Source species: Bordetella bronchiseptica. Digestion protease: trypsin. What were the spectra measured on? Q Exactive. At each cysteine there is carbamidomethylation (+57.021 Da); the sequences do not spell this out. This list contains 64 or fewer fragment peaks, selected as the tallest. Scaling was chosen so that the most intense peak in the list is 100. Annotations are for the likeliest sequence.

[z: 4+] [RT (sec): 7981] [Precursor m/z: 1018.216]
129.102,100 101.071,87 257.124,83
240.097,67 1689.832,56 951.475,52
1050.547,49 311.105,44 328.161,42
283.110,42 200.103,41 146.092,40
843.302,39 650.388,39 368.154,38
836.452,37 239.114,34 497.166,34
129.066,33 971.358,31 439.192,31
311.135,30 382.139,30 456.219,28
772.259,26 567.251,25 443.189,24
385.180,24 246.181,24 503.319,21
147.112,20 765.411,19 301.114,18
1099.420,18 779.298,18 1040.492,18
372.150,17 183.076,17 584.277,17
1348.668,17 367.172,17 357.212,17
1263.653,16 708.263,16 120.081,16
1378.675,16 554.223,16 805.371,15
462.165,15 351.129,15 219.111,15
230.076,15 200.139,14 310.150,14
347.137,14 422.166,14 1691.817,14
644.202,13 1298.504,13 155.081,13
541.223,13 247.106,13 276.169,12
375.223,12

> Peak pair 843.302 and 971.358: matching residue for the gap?
A residue mass of 128.059, that of glutamine (Q), matches the observed gap of 128.056.

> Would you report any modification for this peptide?
Reportable modification: yes; oxidation on M1 and oxidation on M5.

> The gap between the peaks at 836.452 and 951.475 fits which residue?
Difference 115.023, in line with aspartate (D) (residue mass 115.027).

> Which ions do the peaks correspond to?
y1 = 147.112 | y2 = 246.181 | y3 = 375.223 | y4 = 503.319 | y5 = 650.388 | y6 = 765.411 | y7 = 836.452 | y8 = 951.475 | y9 = 1050.547 | y11 = 1263.653 | y12 = 1378.675 | y15 = 1689.832 | b2 = 311.105 | b3 = 382.139 | b4 = 497.166 | b5 = 644.202 | b6 = 772.259 | b7 = 843.302 | b8 = 971.358 | b9 = 1099.420 | b11 = 1298.504 | y1-H2O = 129.102 | y3-H2O = 357.212 | b2-CH4SO = 247.106 | b6-CH4SO = 708.263 | b7-CH4SO = 779.298 | a2 = 283.110 | int(ADN) = 301.114 | int(QAQ) = 328.161 | int(M[Oxidation]QA) = 347.137 | int(AADN) = 372.150 | int(QQQ) = 385.180 | int(QAQQ) = 456.219 | int(ADM[Oxidation]Q) = 462.165 | int(PVDDN) = 541.223 | imm. Q = 101.071 | imm. F = 120.081

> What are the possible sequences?
M[Oxidation]YADM[Oxidation]QAQQQAQQQQAADNAKPVDDNVVDADFKEVK
Assignment confidence: almost certain

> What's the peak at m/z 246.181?
m/z 246.181 is due to y2, that is, the last 2 residues (VK), charge 1+.

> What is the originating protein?
Chaperone protein DnaK (dnaK, Q7WGI4), residues 603 to 638.

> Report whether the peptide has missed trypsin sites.
The number of missed sites is 1: after K33.

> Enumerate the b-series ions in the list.
b2, b3, b4, b5, b6, b7, b8, b9 and b11.